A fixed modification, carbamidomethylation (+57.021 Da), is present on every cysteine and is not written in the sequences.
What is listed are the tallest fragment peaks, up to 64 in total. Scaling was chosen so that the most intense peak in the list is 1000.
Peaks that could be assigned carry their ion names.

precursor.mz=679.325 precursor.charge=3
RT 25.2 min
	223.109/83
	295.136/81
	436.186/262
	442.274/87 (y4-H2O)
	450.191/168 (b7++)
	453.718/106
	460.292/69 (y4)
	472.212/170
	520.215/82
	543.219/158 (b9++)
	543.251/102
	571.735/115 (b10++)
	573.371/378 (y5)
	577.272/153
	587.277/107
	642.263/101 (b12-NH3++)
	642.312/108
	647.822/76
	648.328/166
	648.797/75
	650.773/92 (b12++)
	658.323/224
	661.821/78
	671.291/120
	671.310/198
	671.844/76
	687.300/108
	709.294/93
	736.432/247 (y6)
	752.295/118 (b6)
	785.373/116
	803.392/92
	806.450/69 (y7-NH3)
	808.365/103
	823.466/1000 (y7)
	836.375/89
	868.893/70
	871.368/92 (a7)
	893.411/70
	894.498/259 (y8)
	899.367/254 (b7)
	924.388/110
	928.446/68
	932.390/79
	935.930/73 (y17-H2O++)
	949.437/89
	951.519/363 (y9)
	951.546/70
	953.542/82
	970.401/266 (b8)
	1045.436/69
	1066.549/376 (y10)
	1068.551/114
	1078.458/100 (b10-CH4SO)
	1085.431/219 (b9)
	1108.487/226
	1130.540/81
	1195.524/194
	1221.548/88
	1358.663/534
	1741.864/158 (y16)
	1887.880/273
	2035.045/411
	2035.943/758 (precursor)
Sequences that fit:
  FM(+15.99)GRDEFADGASYLQGKK | very strong
Modified residues: oxidation on M2; Elemental formula: C89H134N24O29S; Explained intensity: 50%; Organism: Escherichia coli; Measured neutral mass: 2034.953 Da; Order not shown by the fragments: F1-M2, G3-E6, Q15-K18

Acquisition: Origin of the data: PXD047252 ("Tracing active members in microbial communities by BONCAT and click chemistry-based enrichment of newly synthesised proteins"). Species in the dataset: Saccharomyces cerevisiae and Escherichia coli str. K-12 substr. W3110. The sample: extract: newly synthesised protein eluate (amino acid-blocked streptavidin beads). Peptides were generated by digestion with trypsin. The data come from Bruker Daltonics timsTOF series.